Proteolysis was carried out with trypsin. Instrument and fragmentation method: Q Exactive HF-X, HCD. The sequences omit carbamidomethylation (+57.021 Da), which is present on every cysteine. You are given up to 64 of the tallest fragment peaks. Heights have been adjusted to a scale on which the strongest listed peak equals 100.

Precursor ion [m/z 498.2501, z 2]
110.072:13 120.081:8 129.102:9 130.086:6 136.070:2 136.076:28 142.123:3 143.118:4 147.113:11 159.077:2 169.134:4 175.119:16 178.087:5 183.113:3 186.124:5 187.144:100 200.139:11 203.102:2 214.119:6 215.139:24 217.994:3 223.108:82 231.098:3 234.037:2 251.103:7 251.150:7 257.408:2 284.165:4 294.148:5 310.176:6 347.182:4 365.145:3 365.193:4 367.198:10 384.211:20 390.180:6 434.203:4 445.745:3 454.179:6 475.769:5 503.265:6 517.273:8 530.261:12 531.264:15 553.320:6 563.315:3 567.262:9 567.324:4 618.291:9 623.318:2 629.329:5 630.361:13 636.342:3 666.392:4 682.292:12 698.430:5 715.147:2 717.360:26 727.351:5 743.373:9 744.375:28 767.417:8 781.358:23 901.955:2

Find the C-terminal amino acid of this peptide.
K, that is, lysine.

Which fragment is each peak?
147.113 (y(1)+) | 294.148 (y(2)+) | 454.179 (y(3)+) | 567.262 (y(4)+) | 682.292 (y(5)+) | 781.358 (y(6)+) | 215.139 (b(2)+) | 129.102 (y(1)-H2O+) | 130.086 (y(1)-NH3+) | 390.180 (y(3)-CH4SO+) | 503.265 (y(4)-CH4SO+) | 618.291 (y(5)-CH4SO+) | 717.360 (y(6)-CH4SO+) | 187.144 (a(2)+)

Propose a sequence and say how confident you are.
TIVDLCM(+15.99)K
Est. probability: 0.99
Probably co-isolated: SYNVYGYK (2+), giving 251.103 (b(2)+) | 310.176 (y(2)+) | 365.145 (b(3)+) | 367.198 (y(3)+) | 530.261 (y(4)+) | 629.329 (y(5)+) | 743.373 (y(6)+)